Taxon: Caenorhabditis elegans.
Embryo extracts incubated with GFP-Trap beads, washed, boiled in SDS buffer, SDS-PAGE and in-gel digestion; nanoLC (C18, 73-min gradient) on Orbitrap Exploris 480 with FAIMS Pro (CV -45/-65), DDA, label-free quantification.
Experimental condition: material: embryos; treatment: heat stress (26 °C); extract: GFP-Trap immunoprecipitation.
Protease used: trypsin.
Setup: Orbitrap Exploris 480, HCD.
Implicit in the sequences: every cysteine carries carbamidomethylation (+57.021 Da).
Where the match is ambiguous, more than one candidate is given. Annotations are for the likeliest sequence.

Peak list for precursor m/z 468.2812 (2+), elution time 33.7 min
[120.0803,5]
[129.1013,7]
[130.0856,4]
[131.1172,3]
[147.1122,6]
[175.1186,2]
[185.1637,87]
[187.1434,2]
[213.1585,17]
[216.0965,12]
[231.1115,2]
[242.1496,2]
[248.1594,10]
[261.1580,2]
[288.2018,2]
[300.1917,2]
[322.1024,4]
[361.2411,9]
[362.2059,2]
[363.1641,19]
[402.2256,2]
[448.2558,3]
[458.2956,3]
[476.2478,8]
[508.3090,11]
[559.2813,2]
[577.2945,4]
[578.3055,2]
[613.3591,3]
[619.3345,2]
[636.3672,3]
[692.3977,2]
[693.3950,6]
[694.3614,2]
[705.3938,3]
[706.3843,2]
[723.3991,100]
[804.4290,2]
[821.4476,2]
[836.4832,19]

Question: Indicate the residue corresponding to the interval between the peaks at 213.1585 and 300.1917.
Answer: The gap equals 87.0332 and corresponds to serine (S), which has a residue mass of 87.0320.

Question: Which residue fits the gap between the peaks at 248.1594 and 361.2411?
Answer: The observed gap, 113.0817, agrees with the residue mass of leucine or isoleucine (L/I), 113.0841.

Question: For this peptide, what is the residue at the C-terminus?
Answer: It is lysine (K).

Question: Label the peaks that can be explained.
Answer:
y1+: 147.1122
y2+: 248.1594
y3+: 361.2411
y4+: 508.3090
y5+: 636.3672
y6+: 723.3991
y6++: 362.2059
y7+: 836.4832
b2+: 213.1585
b3+: 300.1917
y1-H2O+: 129.1013
y1-NH3+: 130.0856
y6-H2O+: 705.3938
a2+: 185.1637
internal SQ: 216.0965
internal FL: 261.1580
internal SQF: 363.1641
internal ISQF: 476.2478
imm. F: 120.0803

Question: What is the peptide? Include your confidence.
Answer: VISQFLTK
Probability correct: 99%
Also possible: none

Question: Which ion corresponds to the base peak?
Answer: That peak, m/z 723.3991, is y6+: the last 6 residues (SQFLTK), charge 1+.

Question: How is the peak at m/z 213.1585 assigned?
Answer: The peak at m/z 213.1585 belongs to b2+, i.e. the first 2 residues (VI), charge 1+.

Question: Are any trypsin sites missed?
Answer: No.